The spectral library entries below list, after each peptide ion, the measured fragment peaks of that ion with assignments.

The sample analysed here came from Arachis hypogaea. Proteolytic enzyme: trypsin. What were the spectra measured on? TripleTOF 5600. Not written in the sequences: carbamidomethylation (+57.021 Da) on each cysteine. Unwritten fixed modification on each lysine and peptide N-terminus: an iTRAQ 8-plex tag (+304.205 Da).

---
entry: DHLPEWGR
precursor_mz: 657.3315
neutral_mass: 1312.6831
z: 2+
masses: [110.070, 136.077, 138.038, 141.106, 143.104, 159.097, 161.107, 162.099, 163.106, 175.117, 201.182, 203.179, 219.186, 219.200, 221.195, 223.202, 227.101, 305.207, 323.217, 413.179, 418.208, 418.236, 420.223, 420.238, 420.261, 433.256, 433.280, 451.327, 529.311, 546.365, 552.342, 552.374, 556.304, 557.277, 557.301, 611.291, 625.300, 627.275, 642.362, 644.290, 644.323, 644.357, 665.434, 670.374, 706.387, 709.413, 757.399, 758.433, 767.481, 837.450, 894.453, 894.473, 894.506, 896.486, 1009.464, 1009.495, 1009.526, 1095.496, 1167.578, 1169.561, 1171.607, 1313.686, 1313.739, 1537.788]
heights: [109, 100, 54, 45, 54, 45, 83, 45, 117, 65, 184, 63, 81, 63, 66, 50, 45, 66, 72, 71, 63, 45, 163, 173, 45, 54, 45, 200, 81, 45, 45, 92, 52, 54, 138, 45, 45, 45, 72, 90, 190, 45, 92, 108, 58, 81, 99, 38, 45, 45, 198, 136, 45, 120, 100, 192, 63, 98, 36, 54, 63, 999, 292, 58]
annotation: ["immonium H", null, null, null, null, null, null, null, null, "y1", null, null, null, null, null, null, null, "whole tag", null, "int PEW", "y3", null, null, "b1", null, null, null, null, "a2", null, null, null, null, null, "b2", null, null, "y5-NH3", null, null, "y5", null, null, "b3", null, null, "y6", null, null, null, "y7", null, null, "b5", null, null, null, null, null, null, null, "precursor", null, null]
Probability: 0.99

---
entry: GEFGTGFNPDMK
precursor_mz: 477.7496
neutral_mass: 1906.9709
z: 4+
masses: [110.070, 136.075, 138.036, 141.098, 143.108, 145.104, 153.104, 159.105, 161.111, 163.107, 165.112, 175.116, 177.102, 183.113, 188.151, 201.184, 203.184, 205.101, 205.190, 213.087, 219.196, 221.193, 304.207, 304.232, 305.204, 305.224, 322.228, 323.222, 361.214, 362.229, 362.245, 376.263, 388.247, 405.277, 418.227, 420.241, 424.284, 428.226, 433.306, 451.316, 451.332, 460.236, 461.307, 463.271, 463.301, 491.270, 491.286, 548.314, 561.303, 562.351, 581.330, 582.341, 610.345, 638.328, 638.360, 652.388, 695.354, 697.380, 727.339, 776.396, 794.424, 882.451, 887.513, 953.503]
heights: [427, 741, 226, 347, 252, 512, 570, 223, 226, 310, 226, 256, 256, 250, 227, 716, 470, 255, 370, 398, 371, 314, 140, 170, 317, 198, 129, 171, 148, 856, 286, 233, 141, 140, 170, 196, 142, 157, 233, 999, 398, 143, 192, 512, 199, 948, 462, 148, 270, 261, 142, 255, 261, 177, 256, 141, 234, 168, 184, 141, 198, 140, 141, 204]
annotation: [null, null, null, null, null, null, null, null, null, null, null, null, null, null, null, null, null, null, null, null, null, null, null, null, "whole tag", null, null, null, null, "b1", null, null, null, null, null, null, null, null, "y1-H2O", "y1", null, null, null, "a2", null, "b2", null, null, null, null, null, "y2", "a3", "b3", null, null, "b4", "y3", null, "y4-H2O", "y4", null, null, null]
Probability: 0.99